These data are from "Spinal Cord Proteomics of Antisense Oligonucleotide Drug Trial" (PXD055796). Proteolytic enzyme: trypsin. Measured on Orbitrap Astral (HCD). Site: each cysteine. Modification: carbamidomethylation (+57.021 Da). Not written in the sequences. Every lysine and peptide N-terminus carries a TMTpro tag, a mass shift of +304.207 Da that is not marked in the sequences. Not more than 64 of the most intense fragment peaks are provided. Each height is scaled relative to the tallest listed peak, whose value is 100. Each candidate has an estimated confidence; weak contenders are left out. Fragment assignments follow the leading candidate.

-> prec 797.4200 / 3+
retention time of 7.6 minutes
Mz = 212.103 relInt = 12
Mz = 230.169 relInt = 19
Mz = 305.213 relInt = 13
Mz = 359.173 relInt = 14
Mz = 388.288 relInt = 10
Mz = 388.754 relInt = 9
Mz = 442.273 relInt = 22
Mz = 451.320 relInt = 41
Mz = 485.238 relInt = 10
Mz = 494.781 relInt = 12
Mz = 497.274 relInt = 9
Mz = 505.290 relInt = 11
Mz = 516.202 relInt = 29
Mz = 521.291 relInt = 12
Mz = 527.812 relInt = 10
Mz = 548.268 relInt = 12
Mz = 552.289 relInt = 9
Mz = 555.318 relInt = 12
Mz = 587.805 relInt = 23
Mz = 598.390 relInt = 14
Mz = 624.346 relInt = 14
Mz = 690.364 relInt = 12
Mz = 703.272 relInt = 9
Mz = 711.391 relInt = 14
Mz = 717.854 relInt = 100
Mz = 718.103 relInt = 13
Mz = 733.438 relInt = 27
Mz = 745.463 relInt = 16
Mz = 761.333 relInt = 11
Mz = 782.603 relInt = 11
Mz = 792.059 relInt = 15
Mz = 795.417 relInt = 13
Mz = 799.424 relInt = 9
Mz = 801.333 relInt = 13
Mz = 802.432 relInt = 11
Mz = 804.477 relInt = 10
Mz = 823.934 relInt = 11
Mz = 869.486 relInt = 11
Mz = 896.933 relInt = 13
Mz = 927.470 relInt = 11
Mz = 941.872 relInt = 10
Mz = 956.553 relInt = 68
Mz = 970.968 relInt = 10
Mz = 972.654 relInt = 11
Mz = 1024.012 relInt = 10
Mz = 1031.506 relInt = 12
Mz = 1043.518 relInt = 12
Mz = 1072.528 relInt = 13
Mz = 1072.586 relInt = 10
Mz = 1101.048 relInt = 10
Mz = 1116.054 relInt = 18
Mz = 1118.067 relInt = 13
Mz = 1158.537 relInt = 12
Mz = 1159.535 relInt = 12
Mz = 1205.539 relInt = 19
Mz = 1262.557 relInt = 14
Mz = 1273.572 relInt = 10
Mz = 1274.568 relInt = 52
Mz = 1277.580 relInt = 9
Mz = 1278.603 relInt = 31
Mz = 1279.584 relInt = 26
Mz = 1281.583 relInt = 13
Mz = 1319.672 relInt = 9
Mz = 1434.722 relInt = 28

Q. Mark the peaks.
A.
y1: 451.32
y2: 598.39
y3: 745.46
y5: 956.55
b2: 521.29
b4: 733.44
b5: 804.48
b9: 1319.67
b10: 1434.72
b10++: 717.85
b13++: 896.93
int(PNF): 359.17
int(DRED): 516.20
intact tag: 305.21

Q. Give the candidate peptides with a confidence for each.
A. SELVADREDDPNFFK (firm, 99%)

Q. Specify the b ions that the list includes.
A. b2, b4, b5, b9, b10 and b13.